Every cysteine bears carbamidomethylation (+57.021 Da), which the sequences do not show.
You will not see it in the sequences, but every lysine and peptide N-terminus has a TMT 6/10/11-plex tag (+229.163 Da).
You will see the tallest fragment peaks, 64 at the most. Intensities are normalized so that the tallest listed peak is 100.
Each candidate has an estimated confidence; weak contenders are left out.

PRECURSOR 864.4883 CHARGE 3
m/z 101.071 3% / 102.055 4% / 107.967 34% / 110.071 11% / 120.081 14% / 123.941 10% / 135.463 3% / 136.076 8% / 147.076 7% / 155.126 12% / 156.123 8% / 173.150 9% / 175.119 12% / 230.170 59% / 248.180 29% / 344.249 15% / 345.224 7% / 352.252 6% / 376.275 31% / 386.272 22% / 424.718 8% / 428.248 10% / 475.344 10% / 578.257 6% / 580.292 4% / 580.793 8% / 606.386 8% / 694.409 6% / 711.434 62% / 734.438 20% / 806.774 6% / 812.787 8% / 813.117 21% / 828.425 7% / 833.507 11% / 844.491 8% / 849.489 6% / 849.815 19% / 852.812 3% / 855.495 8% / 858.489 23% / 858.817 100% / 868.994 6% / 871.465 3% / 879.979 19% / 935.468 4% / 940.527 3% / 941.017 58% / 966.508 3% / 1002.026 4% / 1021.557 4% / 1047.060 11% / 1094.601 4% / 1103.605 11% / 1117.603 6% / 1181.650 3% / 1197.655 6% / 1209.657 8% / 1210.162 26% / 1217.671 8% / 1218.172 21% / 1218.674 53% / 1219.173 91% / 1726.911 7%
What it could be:
  RIPDKQTFYEVPNFK, carrying a sodium ion in place of a proton (+21.982 Da) at an undetermined site: 0.40
Ions assigned:
m/z 101.071 3% [immonium Q] / 102.055 4% [unassigned] / 107.967 34% [unassigned] / 110.071 11% [unassigned] / 120.081 14% [immonium F] / 123.941 10% [unassigned] / 135.463 3% [unassigned] / 136.076 8% [immonium Y] / 147.076 7% [unassigned] / 155.126 12% [unassigned] / 156.123 8% [unassigned] / 173.150 9% [unassigned] / 175.119 12% [unassigned] / 230.170 59% [cleaved tag] / 248.180 29% [unassigned] / 344.249 15% [unassigned] / 345.224 7% [unassigned] / 352.252 6% [unassigned] / 376.275 31% [y1] / 386.272 22% [b1] / 424.718 8% [unassigned] / 428.248 10% [unassigned] / 475.344 10% [unassigned] / 578.257 6% [unassigned] / 580.292 4% [unassigned] / 580.793 8% [unassigned] / 606.386 8% [unassigned] / 694.409 6% [b4-NH3] / 711.434 62% [b4] / 734.438 20% [y4] / 806.774 6% [unassigned] / 812.787 8% [unassigned] / 813.117 21% [unassigned] / 828.425 7% [unassigned] / 833.507 11% [y5] / 844.491 8% [unassigned] / 849.489 6% [unassigned] / 849.815 19% [unassigned] / 852.812 3% [unassigned] / 855.495 8% [unassigned] / 858.489 23% [precursor-H2O(3+)] / 858.817 100% [precursor-NH3(3+)] / 868.994 6% [unassigned] / 871.465 3% [b10-NH3(2+)] / 879.979 19% [b10(2+)] / 935.468 4% [unassigned] / 940.527 3% [unassigned] / 941.017 58% [y11(2+)] / 966.508 3% [unassigned] / 1002.026 4% [unassigned] / 1021.557 4% [unassigned] / 1047.060 11% [y13(2+)] / 1094.601 4% [y14-H2O(2+)] / 1103.605 11% [y14(2+)] / 1117.603 6% [unassigned] / 1181.650 3% [unassigned] / 1197.655 6% [unassigned] / 1209.657 8% [unassigned] / 1210.162 26% [unassigned] / 1217.671 8% [unassigned] / 1218.172 21% [unassigned] / 1218.674 53% [unassigned] / 1219.173 91% [unassigned] / 1726.911 7% [unassigned]

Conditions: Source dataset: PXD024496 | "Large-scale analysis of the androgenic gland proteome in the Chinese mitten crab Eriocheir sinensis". Species: Eriocheir sinensis. The sample: material: androgenic gland. Digest: trypsin. Data were collected with HCD fragmentation on Q Exactive HF.